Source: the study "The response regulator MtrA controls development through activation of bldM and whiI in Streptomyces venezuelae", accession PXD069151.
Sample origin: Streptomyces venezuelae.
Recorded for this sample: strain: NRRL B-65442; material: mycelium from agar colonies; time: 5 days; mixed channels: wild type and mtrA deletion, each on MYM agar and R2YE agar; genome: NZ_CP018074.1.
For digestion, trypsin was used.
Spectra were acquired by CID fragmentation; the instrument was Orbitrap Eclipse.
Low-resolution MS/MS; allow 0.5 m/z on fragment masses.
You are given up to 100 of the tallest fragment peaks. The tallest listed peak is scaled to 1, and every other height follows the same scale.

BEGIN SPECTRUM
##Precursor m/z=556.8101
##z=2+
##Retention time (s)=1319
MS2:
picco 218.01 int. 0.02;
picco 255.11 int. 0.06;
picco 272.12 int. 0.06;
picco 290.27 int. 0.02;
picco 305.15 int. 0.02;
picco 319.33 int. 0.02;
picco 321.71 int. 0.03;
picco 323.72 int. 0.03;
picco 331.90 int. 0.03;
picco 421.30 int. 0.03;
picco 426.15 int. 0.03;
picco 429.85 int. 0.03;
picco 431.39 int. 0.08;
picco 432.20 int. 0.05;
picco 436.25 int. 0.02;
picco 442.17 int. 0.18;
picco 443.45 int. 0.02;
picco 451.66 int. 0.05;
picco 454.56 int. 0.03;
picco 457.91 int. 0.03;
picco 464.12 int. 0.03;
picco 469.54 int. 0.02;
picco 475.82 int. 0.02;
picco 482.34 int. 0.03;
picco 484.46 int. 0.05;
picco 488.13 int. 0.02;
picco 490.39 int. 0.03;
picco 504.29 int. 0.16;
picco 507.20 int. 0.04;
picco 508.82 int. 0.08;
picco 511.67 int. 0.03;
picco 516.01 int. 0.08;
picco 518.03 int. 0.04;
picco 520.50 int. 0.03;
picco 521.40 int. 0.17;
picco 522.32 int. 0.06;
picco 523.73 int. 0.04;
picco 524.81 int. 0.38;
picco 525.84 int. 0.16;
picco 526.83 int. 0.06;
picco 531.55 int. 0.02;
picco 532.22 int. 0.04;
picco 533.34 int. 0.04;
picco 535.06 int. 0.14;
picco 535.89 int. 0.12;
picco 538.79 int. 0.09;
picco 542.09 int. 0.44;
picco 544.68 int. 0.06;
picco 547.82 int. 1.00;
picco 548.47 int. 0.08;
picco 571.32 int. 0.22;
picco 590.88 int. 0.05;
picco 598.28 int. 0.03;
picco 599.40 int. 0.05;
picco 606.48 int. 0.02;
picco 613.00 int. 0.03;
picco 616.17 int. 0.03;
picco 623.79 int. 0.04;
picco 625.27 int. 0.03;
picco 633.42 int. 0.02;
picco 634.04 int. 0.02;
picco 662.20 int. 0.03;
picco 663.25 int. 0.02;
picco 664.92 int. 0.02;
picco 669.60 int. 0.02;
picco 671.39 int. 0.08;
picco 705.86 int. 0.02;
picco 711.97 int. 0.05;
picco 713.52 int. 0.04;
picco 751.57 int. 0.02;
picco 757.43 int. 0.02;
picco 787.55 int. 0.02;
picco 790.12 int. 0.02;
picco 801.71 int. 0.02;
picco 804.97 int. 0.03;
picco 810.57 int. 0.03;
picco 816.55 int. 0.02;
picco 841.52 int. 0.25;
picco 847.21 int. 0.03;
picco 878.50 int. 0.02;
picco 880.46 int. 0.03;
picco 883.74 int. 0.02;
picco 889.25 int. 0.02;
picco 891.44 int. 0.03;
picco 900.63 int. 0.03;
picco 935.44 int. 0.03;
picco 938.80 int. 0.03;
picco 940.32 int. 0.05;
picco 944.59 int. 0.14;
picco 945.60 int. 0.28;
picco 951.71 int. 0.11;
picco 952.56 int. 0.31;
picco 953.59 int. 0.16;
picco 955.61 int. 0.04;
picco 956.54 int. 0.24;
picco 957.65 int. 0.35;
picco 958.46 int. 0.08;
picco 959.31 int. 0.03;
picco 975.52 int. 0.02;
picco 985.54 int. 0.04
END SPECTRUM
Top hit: (+304.21)-HEAAQPR
Chance of being right: 0.75
Alternatives: something unlisted [0.25]
Fragment matches: 272.12 y2, 442.17 b1, 542.09 y5, 547.82 precursor-H2O++, 571.32 b2, 671.39 y6, 713.52 b4, 841.52 b5